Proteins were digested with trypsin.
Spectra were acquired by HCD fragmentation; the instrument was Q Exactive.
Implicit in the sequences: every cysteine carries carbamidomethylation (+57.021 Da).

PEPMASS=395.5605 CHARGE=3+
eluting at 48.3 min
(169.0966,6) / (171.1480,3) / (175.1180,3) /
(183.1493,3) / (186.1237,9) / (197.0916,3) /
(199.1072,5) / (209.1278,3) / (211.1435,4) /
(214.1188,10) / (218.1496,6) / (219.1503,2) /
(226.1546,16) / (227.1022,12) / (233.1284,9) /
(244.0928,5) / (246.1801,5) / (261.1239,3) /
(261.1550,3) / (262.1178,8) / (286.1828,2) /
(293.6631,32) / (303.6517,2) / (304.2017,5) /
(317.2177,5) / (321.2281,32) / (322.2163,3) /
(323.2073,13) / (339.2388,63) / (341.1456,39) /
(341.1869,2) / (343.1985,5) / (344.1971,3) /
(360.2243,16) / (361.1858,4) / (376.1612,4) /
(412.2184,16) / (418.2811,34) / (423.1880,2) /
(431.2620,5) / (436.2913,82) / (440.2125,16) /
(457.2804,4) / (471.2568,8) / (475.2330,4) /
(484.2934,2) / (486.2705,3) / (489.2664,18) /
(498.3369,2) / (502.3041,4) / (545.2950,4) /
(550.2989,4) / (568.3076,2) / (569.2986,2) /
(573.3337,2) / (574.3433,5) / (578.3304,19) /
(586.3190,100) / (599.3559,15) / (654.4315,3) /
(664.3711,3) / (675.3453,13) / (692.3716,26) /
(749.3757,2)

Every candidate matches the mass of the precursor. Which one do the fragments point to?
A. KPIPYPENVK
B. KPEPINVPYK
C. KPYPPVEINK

Select A (KPIPYPENVK). b and y ions with a match: 10 for A, 1 for B and 3 for C.

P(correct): 99%
Peak identities: 183.15: PI-CO internal | 186.12: NV-CO internal | 199.11: PE-CO internal | 209.13: b2-NH3 | 211.14: PI internal | 214.12: NV internal | 226.15: b2 | 227.10: PE internal | 233.13: PY-CO internal | 244.09: EN internal | 246.18: y2 | 261.12: PY internal | 293.66: y5++ | 321.23: b3-H2O | 322.22: b3-NH3 | 339.24: b3 | 341.15: PEN internal | 343.20: y3-NH3 | 360.22: y3 | 418.28: b4-H2O | 436.29: b4 | 440.21: PENV internal | 471.26: y4-H2O | 489.27: y4 | 568.31: y5-H2O | 586.32: y5 | 599.36: b5 | 749.38: y6